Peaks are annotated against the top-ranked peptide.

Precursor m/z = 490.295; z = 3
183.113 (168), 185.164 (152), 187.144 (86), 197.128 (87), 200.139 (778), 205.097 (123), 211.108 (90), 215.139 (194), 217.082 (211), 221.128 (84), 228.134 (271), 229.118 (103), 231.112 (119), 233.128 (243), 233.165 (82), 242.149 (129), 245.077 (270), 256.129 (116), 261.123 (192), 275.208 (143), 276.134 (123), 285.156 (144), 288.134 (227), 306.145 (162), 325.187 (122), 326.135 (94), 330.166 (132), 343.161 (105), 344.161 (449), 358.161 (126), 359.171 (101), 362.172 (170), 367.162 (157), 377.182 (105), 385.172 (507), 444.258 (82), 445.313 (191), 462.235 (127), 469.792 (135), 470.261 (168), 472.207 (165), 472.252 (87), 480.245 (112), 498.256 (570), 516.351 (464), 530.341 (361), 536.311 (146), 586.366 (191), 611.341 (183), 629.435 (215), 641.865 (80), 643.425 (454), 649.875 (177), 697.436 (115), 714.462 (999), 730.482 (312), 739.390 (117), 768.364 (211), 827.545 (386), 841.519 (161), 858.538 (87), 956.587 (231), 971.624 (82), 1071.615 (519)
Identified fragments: 275.21 = y2 +KK, 445.31 = y4 +GL, 516.35 = y5 +A, 629.44 = y6 +L, 730.48 = y7 +T, 858.54 = y8 +Q, 971.62 = y9 +L, 256.13 = b3 +PAS, 385.17 = b4 +E, 498.26 = b5 +I, 611.34 = b6 +L, 841.52 = y8-NH3, 367.16 = b4-H2O, 480.25 = b5-H2O, 228.13 = a3, 470.26 = a5, 242.15 = internal LAG, 330.17 = internal SEI
ID: PASEILQTLAGLKK
Probability correct: 0.99
Close rivals: none
Mods: none
Formula: C66H117N17O20
Calculated monoisotopic mass: 1467.8661 Da
Intensity explained: 30%
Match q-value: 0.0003
From protein: Alpha oxoglutarate ferredoxin oxidoreductase, alpha subunit (CT0163, Q8KG07)
Position in protein: 278-291

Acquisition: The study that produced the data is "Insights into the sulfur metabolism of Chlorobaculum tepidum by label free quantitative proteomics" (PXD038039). The sample analysed here came from Chlorobaculum tepidum TLS. The sample: material: whole cell lysate; time: 40 hours post incubation. Proteolysis was carried out with trypsin. Precursor fragmentation: HCD.